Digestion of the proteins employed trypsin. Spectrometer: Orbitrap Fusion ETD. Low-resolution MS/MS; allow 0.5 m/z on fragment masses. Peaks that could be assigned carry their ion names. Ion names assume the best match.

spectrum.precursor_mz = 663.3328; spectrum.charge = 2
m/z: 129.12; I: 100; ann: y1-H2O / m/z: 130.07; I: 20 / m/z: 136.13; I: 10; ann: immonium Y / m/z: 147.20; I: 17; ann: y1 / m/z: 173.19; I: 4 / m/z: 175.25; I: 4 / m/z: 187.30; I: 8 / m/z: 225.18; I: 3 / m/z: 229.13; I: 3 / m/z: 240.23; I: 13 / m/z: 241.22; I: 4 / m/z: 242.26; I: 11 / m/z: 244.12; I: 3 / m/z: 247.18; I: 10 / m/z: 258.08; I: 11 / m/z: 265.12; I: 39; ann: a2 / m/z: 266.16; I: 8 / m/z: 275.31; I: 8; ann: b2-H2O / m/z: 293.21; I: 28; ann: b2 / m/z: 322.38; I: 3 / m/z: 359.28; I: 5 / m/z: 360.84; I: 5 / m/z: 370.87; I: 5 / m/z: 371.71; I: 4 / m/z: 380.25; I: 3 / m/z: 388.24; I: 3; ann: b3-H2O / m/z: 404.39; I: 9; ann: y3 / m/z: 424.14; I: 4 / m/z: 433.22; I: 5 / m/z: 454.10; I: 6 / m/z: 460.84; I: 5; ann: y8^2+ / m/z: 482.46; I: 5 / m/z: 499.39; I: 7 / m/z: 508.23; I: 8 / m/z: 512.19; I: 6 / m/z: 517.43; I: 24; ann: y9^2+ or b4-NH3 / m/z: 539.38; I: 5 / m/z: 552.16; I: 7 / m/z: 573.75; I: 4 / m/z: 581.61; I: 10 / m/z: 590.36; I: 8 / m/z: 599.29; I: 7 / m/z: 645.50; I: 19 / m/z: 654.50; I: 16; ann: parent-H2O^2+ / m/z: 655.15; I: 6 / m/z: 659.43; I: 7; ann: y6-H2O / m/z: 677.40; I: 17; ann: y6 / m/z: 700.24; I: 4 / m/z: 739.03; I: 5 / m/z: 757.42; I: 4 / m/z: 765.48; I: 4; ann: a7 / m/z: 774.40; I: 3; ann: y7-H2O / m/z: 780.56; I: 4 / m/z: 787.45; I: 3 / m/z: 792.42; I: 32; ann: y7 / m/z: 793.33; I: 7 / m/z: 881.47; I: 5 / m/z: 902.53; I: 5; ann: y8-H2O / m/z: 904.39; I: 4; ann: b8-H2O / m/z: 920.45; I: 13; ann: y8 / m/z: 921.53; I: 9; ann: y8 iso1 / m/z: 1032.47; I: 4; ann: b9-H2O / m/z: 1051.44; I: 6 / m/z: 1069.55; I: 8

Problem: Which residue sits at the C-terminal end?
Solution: Lysine, i.e. K.

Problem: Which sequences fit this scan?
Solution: EYLKDGSEKEK
ID confidence: high

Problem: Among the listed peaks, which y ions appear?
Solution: y1, y3, y6, y7 and y8.

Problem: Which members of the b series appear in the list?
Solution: b2.

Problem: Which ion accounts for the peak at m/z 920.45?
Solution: m/z 920.45, ion y8, the last 8 residues (KDGSEKEK), charge 1+.

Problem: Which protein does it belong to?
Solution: Glycoamylase-like domain-containing protein (SAMN02927916_1219, A0ABY0LFY4, Flavobacterium anhuiense), residues 168 to 178 (not unique: other genes encoding it, 1).